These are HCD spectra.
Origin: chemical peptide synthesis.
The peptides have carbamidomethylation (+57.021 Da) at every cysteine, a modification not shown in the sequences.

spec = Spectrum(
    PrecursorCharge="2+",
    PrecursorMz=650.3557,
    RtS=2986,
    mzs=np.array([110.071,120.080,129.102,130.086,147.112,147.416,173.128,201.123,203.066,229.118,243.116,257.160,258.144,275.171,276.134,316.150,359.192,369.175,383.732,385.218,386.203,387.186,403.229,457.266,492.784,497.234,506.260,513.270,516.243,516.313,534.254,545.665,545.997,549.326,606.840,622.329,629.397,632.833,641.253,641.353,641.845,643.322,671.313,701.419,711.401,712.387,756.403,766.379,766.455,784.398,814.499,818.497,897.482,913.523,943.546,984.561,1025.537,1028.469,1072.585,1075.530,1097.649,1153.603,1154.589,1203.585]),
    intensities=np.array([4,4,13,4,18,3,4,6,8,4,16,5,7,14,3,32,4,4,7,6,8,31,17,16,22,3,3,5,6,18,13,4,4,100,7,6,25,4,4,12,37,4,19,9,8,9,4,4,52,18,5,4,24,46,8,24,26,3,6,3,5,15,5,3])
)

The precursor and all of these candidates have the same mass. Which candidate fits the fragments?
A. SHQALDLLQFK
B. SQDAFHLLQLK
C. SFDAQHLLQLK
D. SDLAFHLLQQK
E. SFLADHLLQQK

D: SDLAFHLLQQK.

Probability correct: 0.99
Peak labels:
y1 147.112
y2 275.171
y3 403.229
y4 516.313
y5 629.397
y6 766.455
y6 2+ 383.732
y7 913.523
y7 2+ 457.266
y8 984.561
y8 2+ 492.784
y9 1097.649
y9 2+ 549.326
y10 2+ 606.840
b2 203.066
b3 316.150
b4 387.186
b5 534.254
b6 671.313
b7 784.398
b8 897.482
b9 1025.537
b9 2+ 513.270
b10 1153.603
y1-H2O 129.102
y1-NH3 130.086
y2-H2O 257.160
y2-NH3 258.144
y3-H2O 385.218
y3-NH3 386.203
b4-H2O 369.175
b5-H2O 516.243
a4 359.192
a5 506.260
a6 643.322
a7 756.403
precursor-H2O 2+ 641.353
precursor-NH3 2+ 641.845
internal-DL-CO 201.123
internal-DL 229.118
H immonium 110.071
F immonium 120.080